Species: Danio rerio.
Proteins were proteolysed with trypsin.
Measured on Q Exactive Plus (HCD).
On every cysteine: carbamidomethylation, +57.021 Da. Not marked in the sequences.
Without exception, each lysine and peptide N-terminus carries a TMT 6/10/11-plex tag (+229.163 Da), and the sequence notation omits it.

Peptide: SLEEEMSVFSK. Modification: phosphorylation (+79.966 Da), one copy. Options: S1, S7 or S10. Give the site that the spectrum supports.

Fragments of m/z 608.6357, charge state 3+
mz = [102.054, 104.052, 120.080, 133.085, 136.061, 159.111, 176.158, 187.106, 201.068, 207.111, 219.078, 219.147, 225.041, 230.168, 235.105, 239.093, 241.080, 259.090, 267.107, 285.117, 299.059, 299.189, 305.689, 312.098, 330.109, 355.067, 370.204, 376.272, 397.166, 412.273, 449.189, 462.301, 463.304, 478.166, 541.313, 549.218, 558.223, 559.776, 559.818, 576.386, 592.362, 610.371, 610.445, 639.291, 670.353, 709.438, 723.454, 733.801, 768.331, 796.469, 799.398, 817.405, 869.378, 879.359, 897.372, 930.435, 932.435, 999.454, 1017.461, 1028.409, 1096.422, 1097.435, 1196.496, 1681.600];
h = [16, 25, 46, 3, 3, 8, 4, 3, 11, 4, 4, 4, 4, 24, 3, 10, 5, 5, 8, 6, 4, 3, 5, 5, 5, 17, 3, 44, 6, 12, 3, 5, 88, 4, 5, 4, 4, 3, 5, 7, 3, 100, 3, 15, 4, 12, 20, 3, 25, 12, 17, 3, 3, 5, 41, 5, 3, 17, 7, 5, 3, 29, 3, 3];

Take b_3 at 639.291, b_4 at 768.331 and b_5 at 897.372: this evidence fits S1 and not S7. For y_2 at 463.304, y_3 at 610.371 and b_5 at 897.372, S1 gives a match and placement on S10 gives none. S1 is the site: S[Phospho]LEEEMSVFSK.

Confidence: 0.99
Peaks accounted for: imm(E) at 102.054; imm(M) at 104.052; imm(F) at 120.080; int SV-CO at 159.111; int SV at 187.106; int MS-H2O at 201.068; int FS-CO at 207.111; int MS at 219.078; whole tag at 230.168; int FS at 235.105; int EE-H2O at 241.080; int EE at 259.090; y_3 2+ at 305.689; y_1 at 376.272; b_1 at 397.166; b_2-H3PO4 at 412.273; y_2 at 463.304; b_3-H3PO4 at 541.313; y_3-H2O at 592.362; y_3 at 610.371; b_3 at 639.291; b_4-H3PO4 at 670.353; y_4 at 709.438; b_4 at 768.331; y_5 at 796.469; b_5-H3PO4 at 799.398; a_5 at 869.378; b_5-H2O at 879.359; b_5 at 897.372; b_6-H3PO4 at 930.435; b_7-H3PO4 at 1017.461; b_6 at 1028.409; b_7-H2O at 1097.435; b_8-H2O at 1196.496